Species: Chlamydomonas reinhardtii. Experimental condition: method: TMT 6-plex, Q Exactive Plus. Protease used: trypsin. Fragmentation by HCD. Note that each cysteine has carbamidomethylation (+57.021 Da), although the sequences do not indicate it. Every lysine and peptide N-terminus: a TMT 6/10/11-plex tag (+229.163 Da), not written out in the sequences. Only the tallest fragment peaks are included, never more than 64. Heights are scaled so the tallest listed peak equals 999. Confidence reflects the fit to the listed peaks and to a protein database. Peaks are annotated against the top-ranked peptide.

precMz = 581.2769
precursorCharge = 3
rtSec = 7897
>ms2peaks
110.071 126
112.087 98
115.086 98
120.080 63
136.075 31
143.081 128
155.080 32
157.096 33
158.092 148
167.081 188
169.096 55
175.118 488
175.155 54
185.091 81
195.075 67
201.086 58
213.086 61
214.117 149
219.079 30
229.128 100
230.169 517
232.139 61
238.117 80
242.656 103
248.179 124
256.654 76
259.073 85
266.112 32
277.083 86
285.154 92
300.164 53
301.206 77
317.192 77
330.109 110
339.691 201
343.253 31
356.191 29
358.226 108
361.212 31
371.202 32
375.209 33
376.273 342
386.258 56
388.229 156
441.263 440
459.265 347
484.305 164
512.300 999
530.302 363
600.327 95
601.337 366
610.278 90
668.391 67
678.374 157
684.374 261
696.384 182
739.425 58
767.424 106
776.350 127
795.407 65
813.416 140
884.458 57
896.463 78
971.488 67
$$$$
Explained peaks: {"y1 +R": 175.118, "y3 +AA": 317.192, "y4 +A": 388.229, "y5 +A": 459.265, "y6 +A": 530.302, "y7 +A": 601.337, "b1 +A": 301.206, "b2 +G": 358.226, "b4 +T(+79.97)A": 610.278, "y1-NH3": 158.092, "y2-NH3": 229.128, "y3-NH3": 300.164, "y4-NH3": 371.202, "y8-CH4SO": 684.374, "y9-CH4SO": 813.416, "y10-CH4SO": 884.458, "y11-CH4SO": 971.488, "b3-H3PO4": 441.263, "b4-H3PO4": 512.300, "b6-H3PO4": 696.384, "b6-H2O": 776.350, "b7-H3PO4": 767.424, "b8-H3PO4": 896.463, "internal AA-CO": 115.086, "internal AA": 143.081, "internal PS-CO": 157.096, "internal PS-H2O": 167.081, "internal AP": 169.096, "internal PS": 185.091, "internal AE": 201.086, "internal AAA": 214.117, "internal M(+15.99)A": 219.079, "internal EM(+15.99)-H2O": 259.073, "internal EM(+15.99)": 277.083, "internal AAAA": 285.154, "immonium R-NH3": 112.087, "tag ion": 230.169}
Candidate: AGT(+79.97)APSAEM(+15.99)AAAAAAR (prob. 99%)
Modified residues: phosphorylation on T3 and oxidation on M9 | Calculated mass: 1740.8069 Da | Precursor error: +1.1 ppm | Intensity explained: 74% | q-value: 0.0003 | From protein: Uncharacterized protein (CHLRE_15g636600v5, A0A2K3CWI5) | Organism: Chlamydomonas reinhardtii | Neutral mass: 1740.809 Da | Order not shown by the fragments: T3-A4, P5-M9